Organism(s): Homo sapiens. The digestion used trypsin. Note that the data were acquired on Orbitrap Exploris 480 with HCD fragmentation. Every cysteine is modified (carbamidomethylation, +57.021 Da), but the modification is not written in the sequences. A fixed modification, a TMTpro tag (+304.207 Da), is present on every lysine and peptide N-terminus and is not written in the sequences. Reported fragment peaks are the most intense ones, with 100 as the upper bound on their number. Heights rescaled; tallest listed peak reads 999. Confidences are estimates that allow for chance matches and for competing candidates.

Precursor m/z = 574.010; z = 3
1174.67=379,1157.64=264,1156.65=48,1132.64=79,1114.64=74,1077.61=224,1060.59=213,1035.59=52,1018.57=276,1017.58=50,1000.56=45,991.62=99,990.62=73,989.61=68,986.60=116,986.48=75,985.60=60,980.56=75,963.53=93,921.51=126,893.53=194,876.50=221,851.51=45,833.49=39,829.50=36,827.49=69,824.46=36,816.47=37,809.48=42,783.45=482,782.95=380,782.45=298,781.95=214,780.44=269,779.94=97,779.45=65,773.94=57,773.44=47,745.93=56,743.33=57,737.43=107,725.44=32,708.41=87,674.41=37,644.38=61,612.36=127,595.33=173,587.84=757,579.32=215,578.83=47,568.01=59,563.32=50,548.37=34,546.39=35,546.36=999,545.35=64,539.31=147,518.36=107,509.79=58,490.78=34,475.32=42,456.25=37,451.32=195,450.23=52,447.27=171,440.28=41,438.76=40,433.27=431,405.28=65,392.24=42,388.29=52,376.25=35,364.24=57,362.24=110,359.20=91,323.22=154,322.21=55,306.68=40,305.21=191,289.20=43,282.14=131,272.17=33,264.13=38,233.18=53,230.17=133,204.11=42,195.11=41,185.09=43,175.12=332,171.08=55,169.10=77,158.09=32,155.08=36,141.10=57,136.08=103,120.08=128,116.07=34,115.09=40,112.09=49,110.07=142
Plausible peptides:
#1 GALPPSPALPRPSR: very high, 99%
Elemental formula: C71[13C]7H131N21[15N]2O20 | Protein: Synaptopodin (SYNPO, Q8N3V7) | Taxon: Homo sapiens | Observed mass: 1719.008 Da | Order not shown by the fragments: P7-A8, P10-R11, P12-S13
Ion assignments: 175.12 y1 +R | 359.20 y3 +PS | 612.36 y5 +PR | 306.68 y5(2+) | 725.44 y6 +L | 893.53 y8 +PA | 447.27 y8(2+) | 980.56 y9 +S | 490.78 y9(2+) | 1077.61 y10 +P | 539.31 y10(2+) | 1174.67 y11 +P | 587.84 y11(2+) | 644.38 y12(2+) +L | 362.24 b1 +G | 433.27 b2 +A | 546.36 b3 +L | 827.49 b6 +PPS | 158.09 y1-NH3 | 595.33 y5-NH3 | 708.41 y6-NH3 | 779.45 y7-NH3 | 876.50 y8-NH3 | 438.76 y8-NH3(2+) | 963.53 y9-NH3 | 1060.59 y10-NH3 | 1156.65 y11-H2O | 1157.64 y11-NH3 | 578.83 y11-H2O(2+) | 579.32 y11-NH3(2+) | 809.48 b6-H2O | 405.28 a2 | 518.36 a3 | 568.01 parent-H2O(3+) | 141.10 int PA-CO | 169.10 int PA | 185.09 int PS | 195.11 int PP | 264.13 int PPS-H2O | 282.14 int PPS | 450.23 int PPSPA | 563.32 int PPSPAL | 112.09 imm(R-NH3) | 305.21 cleaved tag